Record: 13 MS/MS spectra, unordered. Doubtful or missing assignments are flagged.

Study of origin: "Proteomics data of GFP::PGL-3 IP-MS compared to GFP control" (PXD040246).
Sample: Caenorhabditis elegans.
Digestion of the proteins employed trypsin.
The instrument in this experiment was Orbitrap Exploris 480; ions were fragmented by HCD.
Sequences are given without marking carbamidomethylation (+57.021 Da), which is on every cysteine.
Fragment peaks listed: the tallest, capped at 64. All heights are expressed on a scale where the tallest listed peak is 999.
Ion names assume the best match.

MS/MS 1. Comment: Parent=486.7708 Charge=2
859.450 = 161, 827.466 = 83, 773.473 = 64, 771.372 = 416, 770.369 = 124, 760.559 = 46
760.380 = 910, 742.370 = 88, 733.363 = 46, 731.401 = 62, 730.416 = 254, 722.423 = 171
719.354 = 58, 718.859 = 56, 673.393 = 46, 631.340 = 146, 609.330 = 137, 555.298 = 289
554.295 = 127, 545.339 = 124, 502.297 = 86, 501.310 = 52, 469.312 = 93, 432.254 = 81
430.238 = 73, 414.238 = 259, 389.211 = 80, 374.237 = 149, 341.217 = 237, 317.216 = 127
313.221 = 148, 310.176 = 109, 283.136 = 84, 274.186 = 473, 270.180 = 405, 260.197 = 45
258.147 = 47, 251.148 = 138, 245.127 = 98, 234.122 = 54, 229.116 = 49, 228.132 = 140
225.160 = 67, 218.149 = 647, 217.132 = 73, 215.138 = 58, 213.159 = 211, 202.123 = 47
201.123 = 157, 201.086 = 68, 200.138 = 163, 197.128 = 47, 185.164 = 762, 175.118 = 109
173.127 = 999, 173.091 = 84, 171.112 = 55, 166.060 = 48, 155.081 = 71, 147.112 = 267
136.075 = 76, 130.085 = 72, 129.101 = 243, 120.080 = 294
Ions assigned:
175.118	y1
274.186	y2
389.211	y3
502.297	y4
631.340	y5
760.380	y6
859.450	y7
213.159	b2
742.370	y6-18
185.164	a2
Candidate sequences: {"LVEELDVR": 0.99}
Chemical formula: C42H73N11O15 | Theoretical neutral mass: 971.5288 Da | Share of listed intensity explained: 27% | Order taken from the database: none

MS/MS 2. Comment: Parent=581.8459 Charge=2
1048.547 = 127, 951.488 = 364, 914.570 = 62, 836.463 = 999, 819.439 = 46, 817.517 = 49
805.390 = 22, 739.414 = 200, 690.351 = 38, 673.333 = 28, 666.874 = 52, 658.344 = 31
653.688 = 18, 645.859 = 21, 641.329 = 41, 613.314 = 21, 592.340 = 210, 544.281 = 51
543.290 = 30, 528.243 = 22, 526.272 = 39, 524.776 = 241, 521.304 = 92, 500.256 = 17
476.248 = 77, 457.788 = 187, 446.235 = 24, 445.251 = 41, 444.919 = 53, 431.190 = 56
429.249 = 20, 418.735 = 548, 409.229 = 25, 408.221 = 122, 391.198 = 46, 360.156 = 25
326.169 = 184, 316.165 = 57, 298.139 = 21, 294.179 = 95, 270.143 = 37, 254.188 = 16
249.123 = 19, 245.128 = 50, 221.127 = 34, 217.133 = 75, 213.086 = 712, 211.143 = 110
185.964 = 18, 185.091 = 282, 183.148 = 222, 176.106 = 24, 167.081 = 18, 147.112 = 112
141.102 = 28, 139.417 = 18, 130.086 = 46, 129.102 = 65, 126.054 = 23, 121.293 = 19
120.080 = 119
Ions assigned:
147.112	y1
294.179	y2
817.517	y7
914.570	y8
457.788	y8^2
249.123	b2
544.281	b5
129.102	y1-18
130.086	y1-17
221.127	a2
120.080	immonium F
Candidate sequences: {"FTPPTVLIFK": 0.70}

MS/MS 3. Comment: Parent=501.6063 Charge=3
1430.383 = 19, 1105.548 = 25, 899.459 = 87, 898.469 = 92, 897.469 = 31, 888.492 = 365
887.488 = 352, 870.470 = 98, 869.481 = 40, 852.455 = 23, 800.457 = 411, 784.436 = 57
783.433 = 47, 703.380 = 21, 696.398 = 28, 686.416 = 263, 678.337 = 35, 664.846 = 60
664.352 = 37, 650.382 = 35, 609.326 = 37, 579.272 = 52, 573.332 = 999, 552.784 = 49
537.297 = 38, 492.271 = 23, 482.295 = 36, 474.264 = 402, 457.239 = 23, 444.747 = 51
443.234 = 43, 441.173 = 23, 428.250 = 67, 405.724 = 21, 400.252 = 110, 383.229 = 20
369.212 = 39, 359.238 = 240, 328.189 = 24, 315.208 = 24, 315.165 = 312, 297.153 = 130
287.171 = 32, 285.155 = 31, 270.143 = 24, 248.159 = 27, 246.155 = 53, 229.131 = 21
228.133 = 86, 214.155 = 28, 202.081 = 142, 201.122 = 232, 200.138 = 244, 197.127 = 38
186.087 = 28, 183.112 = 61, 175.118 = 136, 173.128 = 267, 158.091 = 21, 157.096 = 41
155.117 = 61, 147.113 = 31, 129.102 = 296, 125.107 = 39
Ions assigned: nothing assigned
Candidate sequences: unknown

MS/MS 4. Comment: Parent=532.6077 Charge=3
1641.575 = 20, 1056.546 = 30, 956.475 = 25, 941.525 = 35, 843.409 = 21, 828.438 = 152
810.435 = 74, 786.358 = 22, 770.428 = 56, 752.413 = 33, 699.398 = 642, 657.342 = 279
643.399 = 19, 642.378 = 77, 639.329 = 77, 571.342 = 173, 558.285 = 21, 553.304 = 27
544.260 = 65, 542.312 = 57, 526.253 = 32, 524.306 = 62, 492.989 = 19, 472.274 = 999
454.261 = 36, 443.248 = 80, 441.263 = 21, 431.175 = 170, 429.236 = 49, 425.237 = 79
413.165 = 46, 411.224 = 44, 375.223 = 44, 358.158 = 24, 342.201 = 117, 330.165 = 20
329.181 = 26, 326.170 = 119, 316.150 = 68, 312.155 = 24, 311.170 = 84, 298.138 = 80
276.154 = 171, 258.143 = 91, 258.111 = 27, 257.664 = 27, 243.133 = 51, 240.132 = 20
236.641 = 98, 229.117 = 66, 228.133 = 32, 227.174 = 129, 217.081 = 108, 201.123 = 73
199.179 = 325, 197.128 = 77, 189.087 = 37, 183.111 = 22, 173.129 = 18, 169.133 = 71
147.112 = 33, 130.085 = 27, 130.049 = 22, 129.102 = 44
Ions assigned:
147.112	y1
276.154	y2
243.133	b2
342.201	b3
544.260	b5
657.342	b6
129.102	y1-18
130.085	y1-17
258.143	y2-18
526.253	b5-18
639.329	b6-18
Candidate sequences: {"ELVDSITDYVGKEK": 0.75}

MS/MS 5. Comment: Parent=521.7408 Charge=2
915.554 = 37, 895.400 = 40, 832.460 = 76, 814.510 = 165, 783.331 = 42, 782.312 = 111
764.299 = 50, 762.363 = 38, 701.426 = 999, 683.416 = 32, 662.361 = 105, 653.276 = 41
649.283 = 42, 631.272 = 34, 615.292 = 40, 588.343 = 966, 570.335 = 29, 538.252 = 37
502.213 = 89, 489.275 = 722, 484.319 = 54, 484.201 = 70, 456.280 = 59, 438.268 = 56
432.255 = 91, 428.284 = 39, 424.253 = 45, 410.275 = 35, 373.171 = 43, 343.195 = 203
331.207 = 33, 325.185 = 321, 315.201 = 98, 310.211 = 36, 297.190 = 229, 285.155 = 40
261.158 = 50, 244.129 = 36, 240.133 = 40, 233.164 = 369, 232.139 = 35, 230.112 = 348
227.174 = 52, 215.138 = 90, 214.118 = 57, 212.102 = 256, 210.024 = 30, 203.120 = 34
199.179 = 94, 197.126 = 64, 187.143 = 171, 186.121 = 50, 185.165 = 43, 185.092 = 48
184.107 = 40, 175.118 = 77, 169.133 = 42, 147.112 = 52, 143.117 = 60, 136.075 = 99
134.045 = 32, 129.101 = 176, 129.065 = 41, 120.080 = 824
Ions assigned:
134.045	y1
538.252	y4
653.276	y5
782.312	y6
895.400	y7
261.158	b2
762.363	b6
764.299	y6-18
373.171	b6-17^2
233.164	a2
120.080	immonium F
Candidate sequences: {"FLEDKEFD": 0.90}
Chemical formula: C48H67N9O17 | Theoretical neutral mass: 1041.4655 Da | Share of listed intensity explained: 19% | Order taken from the database: K5-E6

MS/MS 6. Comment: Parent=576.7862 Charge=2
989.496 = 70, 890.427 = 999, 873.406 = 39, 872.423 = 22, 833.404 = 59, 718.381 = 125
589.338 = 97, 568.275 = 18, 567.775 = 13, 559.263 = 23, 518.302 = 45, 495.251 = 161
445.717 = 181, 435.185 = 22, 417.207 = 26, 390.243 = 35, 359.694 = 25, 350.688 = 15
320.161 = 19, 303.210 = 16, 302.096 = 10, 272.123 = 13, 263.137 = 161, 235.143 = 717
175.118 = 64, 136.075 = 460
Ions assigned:
175.118	y1
303.210	y2
589.338	y5
718.381	y6
359.694	y6^2
833.404	y7
417.207	y7^2
320.161	b3
435.185	b4
350.688	y6-18^2
567.775	prec-18^2
568.275	prec-17^2
Candidate sequences: {"TFADESQAKR": 0.90}
Chemical formula: C48H77N15O18 | Theoretical neutral mass: 1151.5571 Da | Share of listed intensity explained: 15% | Order taken from the database: T1-A3, S6-A8

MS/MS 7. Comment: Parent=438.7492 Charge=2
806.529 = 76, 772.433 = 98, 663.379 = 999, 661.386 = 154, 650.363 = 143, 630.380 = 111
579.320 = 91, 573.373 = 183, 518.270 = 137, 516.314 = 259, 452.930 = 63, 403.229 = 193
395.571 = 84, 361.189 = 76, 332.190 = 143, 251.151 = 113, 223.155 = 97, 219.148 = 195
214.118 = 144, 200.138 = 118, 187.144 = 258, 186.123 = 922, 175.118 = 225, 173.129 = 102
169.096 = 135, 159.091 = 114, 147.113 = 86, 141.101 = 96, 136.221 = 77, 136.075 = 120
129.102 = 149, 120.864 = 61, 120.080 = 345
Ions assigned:
175.118	y1
403.229	y3
516.314	y4
663.379	y5
332.190	y5^2
214.118	b2
361.189	b3
186.123	a2
120.080	immonium F
Candidate sequences: {"NVFIVER": 0.60}

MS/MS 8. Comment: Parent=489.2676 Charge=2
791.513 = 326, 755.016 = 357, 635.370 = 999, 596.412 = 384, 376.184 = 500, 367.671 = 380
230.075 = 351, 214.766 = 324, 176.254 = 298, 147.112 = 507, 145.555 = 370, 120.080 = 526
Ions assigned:
147.112	y1
635.370	y5
230.075	b2
376.184	internal DLF
120.080	immonium F
Candidate sequences: {"NDLFDLLK": 0.65}

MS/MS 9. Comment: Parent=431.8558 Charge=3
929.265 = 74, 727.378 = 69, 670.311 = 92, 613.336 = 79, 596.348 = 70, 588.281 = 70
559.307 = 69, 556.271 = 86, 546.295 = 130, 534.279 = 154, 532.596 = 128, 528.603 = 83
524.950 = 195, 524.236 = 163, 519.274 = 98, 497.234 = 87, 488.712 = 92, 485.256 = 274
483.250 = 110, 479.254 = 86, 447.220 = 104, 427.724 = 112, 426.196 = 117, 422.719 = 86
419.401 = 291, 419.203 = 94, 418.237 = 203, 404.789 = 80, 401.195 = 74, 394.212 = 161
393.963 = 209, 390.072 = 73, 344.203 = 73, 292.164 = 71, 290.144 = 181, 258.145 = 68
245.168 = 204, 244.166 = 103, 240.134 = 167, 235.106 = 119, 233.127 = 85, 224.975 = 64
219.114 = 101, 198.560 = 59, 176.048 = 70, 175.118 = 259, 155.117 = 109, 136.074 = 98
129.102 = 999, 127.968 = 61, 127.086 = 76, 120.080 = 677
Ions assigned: nothing assigned
Candidate sequences: no reliable match

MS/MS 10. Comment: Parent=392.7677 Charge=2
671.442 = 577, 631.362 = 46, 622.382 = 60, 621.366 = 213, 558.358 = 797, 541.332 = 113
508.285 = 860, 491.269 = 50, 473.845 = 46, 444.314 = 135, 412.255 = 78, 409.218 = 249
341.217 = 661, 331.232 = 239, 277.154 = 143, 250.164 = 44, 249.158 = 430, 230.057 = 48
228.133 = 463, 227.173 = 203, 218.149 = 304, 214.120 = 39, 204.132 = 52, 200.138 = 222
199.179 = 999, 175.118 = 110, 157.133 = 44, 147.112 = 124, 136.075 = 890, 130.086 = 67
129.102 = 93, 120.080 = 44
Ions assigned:
147.112	y1
218.149	y2
331.232	y3
444.314	y4
558.358	y5
671.442	y6
227.173	b2
341.217	b3
129.102	y1-18
130.086	y1-17
200.138	y2-18
541.332	y5-17
199.179	a2
228.133	internal IN
412.255	internal NLIA
Candidate sequences: {"IINLIAK": 0.95}
Chemical formula: C37H69N9O9 | Theoretical neutral mass: 783.5218 Da | Share of listed intensity explained: 60% | Order taken from the database: none

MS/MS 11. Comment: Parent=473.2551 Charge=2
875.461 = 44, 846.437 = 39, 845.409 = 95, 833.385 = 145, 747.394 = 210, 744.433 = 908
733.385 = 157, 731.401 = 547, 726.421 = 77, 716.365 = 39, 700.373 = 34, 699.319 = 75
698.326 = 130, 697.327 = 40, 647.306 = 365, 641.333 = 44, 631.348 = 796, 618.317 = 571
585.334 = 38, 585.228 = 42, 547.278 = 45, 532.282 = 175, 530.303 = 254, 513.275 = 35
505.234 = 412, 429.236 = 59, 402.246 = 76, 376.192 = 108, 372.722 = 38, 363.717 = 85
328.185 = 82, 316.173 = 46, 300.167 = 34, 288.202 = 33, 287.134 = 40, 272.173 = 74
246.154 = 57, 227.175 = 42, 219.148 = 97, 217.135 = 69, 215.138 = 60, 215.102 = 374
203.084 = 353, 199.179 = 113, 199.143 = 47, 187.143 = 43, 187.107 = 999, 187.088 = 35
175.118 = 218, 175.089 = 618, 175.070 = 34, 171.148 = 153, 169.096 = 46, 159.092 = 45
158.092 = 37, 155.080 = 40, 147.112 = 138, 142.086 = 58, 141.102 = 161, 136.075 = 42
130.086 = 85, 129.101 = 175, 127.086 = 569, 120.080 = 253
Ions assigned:
175.118	y1
376.192	y3
505.234	y4
618.317	y5
731.401	y6
215.102	b2
328.185	b3
158.092	y1-17
187.107	a2
Candidate sequences: {"DVLLENSR": 0.80}

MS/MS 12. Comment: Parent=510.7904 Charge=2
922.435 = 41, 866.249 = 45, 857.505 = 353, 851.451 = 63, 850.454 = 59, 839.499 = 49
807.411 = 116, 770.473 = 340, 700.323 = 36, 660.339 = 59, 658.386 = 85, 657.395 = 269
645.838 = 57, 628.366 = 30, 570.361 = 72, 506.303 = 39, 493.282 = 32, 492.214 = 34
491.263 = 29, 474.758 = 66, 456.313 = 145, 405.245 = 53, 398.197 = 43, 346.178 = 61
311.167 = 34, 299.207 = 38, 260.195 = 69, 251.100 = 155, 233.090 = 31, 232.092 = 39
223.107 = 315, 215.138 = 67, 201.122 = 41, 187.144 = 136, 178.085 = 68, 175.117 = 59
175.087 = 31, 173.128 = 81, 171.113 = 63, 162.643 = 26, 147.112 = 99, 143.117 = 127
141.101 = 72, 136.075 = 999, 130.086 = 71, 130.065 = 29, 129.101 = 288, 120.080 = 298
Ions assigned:
147.112	y1
260.195	y2
456.313	y4
570.361	y5
657.395	y6
770.473	y7
857.505	y8
251.100	b2
129.101	y1-18
130.086	y1-17
839.499	y8-18
233.090	b2-18
346.178	b3-18
223.107	a2
173.128	internal SL-28
201.122	internal SL
311.167	internal NPV
136.075	immonium Y
Candidate sequences: {"YSLSNPVLK": 0.99}
Chemical formula: C47H77N11O14 | Theoretical neutral mass: 1019.5651 Da | Share of listed intensity explained: 64% | Order taken from the database: P6-V7

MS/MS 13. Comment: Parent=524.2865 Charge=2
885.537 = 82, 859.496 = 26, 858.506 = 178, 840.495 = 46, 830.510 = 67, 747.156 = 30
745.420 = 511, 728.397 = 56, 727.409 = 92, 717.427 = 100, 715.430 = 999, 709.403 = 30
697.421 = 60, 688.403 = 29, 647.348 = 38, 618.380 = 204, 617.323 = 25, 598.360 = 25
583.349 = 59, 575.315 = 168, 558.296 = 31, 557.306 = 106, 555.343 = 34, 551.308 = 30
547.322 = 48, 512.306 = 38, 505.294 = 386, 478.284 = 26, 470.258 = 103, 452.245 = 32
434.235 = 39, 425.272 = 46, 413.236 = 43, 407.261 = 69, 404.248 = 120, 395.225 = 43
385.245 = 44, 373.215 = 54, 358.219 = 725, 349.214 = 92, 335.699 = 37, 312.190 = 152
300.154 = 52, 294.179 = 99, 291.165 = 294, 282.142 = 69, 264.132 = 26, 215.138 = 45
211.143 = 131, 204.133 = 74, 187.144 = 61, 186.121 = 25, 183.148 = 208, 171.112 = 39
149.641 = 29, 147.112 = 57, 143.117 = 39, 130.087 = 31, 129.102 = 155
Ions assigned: nothing assigned
Candidate sequences: no reliable match